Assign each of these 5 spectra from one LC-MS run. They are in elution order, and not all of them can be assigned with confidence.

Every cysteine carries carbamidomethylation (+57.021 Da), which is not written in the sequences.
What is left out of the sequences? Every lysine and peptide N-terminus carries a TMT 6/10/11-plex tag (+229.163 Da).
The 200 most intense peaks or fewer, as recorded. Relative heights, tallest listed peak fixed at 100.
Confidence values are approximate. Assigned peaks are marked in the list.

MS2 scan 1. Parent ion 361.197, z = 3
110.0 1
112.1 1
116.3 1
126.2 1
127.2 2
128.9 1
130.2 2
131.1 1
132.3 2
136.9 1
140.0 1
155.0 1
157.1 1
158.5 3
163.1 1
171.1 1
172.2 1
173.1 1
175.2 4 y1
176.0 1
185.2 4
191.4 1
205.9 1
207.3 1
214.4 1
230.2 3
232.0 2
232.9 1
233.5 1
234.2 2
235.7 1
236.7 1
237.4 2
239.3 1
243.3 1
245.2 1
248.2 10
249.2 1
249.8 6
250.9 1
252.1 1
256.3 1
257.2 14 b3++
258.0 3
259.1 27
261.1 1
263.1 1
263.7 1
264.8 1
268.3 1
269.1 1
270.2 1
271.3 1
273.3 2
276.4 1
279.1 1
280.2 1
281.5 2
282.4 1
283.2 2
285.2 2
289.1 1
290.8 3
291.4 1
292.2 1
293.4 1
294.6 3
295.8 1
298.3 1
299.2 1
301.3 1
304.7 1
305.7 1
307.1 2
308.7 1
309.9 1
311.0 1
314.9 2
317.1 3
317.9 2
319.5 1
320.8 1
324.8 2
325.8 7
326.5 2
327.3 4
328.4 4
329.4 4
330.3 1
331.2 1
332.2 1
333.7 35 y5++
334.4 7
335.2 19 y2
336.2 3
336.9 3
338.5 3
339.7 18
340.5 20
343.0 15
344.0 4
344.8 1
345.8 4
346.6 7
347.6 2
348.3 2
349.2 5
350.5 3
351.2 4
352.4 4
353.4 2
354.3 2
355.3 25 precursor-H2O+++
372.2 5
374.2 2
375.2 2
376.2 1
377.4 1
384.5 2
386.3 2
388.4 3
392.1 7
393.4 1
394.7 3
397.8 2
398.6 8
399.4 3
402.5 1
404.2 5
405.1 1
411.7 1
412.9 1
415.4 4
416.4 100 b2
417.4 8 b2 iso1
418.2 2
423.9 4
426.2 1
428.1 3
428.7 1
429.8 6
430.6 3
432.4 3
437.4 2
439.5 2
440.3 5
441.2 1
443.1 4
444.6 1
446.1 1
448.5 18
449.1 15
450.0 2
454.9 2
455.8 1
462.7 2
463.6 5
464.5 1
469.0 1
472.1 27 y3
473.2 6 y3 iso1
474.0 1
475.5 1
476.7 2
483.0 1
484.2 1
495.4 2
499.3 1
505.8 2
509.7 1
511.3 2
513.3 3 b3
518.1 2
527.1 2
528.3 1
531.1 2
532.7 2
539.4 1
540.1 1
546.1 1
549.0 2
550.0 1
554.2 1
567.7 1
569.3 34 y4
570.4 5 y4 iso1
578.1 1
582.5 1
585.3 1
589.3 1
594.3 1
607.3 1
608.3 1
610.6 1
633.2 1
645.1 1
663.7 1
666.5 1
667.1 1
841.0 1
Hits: {"SVPPHCR": 0.75}
Observed mass: 1080.569 Da

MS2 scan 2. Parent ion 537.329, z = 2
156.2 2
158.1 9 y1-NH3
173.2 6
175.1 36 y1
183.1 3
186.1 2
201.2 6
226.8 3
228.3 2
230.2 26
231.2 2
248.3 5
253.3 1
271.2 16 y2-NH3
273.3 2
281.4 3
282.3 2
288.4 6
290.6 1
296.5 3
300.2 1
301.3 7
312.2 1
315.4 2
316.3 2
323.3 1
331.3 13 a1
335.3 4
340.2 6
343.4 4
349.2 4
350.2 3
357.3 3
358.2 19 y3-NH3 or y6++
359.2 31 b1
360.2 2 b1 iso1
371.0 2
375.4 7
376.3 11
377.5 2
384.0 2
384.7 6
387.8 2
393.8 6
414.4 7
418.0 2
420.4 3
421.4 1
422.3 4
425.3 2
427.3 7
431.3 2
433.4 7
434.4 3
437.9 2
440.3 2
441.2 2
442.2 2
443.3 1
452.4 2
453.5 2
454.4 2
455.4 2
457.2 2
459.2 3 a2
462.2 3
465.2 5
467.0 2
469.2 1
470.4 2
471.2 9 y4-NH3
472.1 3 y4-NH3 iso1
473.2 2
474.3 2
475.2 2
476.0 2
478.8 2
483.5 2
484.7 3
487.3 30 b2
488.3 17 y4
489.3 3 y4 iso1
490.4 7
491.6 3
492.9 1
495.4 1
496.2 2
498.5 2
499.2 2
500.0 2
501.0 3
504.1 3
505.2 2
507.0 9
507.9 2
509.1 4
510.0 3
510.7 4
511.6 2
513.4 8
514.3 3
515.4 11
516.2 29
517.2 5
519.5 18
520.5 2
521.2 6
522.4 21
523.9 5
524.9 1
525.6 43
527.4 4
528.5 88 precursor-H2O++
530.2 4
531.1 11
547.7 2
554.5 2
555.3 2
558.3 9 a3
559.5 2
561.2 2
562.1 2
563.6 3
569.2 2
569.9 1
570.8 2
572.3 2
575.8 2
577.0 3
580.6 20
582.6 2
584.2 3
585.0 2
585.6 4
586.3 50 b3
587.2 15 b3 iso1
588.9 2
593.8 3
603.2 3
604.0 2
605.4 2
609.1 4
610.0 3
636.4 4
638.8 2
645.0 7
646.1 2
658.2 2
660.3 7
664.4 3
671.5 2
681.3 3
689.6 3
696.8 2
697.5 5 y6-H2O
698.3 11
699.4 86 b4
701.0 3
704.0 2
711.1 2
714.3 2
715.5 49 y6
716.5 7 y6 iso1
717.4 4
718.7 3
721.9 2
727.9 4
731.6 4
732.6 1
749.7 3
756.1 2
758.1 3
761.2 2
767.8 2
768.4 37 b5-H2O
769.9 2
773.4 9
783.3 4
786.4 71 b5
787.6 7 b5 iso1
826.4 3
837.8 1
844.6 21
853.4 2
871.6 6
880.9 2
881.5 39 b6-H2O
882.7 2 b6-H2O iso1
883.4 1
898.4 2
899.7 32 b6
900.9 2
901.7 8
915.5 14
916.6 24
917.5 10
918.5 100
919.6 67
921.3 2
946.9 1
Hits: {"EQVLSLR": 0.90}
Explained intensity: 43% | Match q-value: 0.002 | Observed mass: 1072.643 Da | Residues whose order the peaks leave open: none

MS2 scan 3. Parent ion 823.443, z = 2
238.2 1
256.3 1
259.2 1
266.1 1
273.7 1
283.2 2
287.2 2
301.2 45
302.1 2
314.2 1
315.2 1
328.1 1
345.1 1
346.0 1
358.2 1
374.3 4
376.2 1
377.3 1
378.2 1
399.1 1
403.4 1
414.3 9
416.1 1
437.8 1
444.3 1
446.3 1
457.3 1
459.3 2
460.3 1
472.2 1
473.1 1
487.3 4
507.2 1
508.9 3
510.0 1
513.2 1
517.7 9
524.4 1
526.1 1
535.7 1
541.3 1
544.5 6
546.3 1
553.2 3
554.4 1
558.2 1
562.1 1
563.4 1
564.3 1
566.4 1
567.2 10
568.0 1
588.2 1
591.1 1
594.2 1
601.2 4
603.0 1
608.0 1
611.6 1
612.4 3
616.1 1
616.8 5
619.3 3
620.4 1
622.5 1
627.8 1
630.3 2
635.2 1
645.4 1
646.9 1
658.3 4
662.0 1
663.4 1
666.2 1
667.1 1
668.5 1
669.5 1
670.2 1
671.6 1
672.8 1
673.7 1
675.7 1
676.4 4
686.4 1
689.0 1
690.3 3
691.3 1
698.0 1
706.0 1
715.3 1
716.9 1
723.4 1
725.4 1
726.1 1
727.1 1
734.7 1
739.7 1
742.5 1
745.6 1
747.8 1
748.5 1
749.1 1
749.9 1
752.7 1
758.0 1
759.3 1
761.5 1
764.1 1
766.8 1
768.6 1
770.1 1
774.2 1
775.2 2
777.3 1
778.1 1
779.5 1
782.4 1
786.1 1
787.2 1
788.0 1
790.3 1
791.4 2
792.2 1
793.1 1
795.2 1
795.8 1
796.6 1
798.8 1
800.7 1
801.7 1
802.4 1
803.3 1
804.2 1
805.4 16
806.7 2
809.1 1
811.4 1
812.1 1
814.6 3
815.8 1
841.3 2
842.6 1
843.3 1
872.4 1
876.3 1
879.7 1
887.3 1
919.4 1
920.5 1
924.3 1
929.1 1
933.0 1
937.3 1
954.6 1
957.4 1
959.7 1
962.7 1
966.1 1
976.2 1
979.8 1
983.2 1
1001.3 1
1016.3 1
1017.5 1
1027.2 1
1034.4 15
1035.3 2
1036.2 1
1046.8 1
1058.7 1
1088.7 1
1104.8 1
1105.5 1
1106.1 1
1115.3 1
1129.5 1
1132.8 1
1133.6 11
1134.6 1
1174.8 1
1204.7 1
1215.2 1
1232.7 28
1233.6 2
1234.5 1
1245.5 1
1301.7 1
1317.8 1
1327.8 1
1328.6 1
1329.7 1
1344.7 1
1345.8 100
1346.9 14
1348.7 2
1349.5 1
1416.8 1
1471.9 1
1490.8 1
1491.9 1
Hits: not identified
Observed mass: 1644.871 Da

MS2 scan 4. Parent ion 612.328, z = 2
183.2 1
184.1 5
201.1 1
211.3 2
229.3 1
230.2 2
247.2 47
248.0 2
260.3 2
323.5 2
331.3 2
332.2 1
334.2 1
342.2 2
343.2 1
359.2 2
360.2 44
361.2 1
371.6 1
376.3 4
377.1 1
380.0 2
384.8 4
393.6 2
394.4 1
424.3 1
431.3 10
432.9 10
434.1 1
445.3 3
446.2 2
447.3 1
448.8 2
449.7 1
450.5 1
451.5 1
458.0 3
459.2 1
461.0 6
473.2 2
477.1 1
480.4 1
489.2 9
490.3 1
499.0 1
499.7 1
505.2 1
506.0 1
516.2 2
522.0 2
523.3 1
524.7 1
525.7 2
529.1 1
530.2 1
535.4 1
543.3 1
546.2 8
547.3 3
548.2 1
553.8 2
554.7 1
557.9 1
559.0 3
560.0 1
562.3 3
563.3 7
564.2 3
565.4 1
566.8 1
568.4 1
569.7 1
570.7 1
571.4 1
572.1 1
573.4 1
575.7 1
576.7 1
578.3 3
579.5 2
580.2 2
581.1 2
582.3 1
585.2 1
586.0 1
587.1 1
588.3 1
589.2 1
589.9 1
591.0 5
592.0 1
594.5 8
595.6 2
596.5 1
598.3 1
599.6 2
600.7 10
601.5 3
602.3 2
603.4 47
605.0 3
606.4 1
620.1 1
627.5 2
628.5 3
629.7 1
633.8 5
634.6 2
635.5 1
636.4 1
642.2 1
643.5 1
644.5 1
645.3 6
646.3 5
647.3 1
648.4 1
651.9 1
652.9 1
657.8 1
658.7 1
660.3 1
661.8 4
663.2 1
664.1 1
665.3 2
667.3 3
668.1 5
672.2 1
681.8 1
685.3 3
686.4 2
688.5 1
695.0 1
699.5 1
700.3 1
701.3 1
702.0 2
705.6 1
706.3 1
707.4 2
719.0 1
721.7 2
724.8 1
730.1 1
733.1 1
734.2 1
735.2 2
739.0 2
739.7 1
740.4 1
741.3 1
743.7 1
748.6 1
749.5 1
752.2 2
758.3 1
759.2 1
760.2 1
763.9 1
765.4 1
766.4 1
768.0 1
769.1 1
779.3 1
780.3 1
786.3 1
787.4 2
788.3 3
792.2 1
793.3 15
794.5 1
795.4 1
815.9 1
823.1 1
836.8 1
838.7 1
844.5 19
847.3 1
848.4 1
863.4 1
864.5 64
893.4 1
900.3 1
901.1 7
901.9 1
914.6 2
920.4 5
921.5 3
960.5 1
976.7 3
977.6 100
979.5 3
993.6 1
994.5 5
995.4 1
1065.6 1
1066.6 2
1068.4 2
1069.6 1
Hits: not identified
Observed mass: 1222.641 Da

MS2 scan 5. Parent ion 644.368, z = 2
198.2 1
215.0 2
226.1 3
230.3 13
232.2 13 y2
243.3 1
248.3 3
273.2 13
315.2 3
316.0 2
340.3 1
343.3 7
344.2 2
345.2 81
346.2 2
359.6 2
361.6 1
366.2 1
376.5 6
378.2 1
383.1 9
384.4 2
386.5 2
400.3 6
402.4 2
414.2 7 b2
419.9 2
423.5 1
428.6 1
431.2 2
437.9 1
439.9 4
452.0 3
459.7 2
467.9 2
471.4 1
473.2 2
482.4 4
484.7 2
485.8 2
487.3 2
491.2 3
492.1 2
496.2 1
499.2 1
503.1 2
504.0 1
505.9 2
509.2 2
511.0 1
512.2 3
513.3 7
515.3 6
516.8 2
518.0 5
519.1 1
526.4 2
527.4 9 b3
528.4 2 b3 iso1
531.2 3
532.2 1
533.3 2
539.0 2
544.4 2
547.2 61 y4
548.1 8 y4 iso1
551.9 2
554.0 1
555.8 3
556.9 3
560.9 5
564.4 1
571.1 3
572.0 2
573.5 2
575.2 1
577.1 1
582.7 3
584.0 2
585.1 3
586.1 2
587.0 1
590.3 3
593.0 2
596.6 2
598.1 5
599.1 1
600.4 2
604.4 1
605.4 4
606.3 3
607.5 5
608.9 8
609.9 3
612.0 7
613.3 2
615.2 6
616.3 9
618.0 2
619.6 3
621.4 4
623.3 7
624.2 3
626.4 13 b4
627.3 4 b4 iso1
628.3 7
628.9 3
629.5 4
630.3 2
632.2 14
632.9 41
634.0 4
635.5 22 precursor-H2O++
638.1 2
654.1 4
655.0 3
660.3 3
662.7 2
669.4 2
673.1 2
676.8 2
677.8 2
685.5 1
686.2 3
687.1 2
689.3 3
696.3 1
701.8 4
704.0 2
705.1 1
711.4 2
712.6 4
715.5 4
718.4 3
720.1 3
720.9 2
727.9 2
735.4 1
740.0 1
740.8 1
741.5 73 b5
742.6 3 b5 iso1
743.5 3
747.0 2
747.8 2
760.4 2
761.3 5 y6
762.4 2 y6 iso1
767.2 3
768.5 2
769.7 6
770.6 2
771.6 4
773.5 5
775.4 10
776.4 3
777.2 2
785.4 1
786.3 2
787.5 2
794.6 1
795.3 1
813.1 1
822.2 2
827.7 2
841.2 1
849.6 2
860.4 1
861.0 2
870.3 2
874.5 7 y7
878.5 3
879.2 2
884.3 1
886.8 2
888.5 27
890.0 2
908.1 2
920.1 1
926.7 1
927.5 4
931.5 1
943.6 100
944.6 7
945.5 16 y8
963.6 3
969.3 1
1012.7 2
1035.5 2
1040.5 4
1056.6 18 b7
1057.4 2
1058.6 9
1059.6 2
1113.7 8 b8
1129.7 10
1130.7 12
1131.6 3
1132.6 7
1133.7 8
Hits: {"LALVDWEGR": 0.98}
Explained intensity: 25% | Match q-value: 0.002 | Observed mass: 1286.721 Da | Residues whose order the peaks leave open: W6-E7

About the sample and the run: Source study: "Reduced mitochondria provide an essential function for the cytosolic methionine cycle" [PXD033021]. Biological source: Paratrimastix pyriformis. Proteolysis was carried out with trypsin. Tandem mass spectra were obtained on Orbitrap Fusion by means of CID fragmentation. Expect fragment mass errors of up to 0.5 m/z.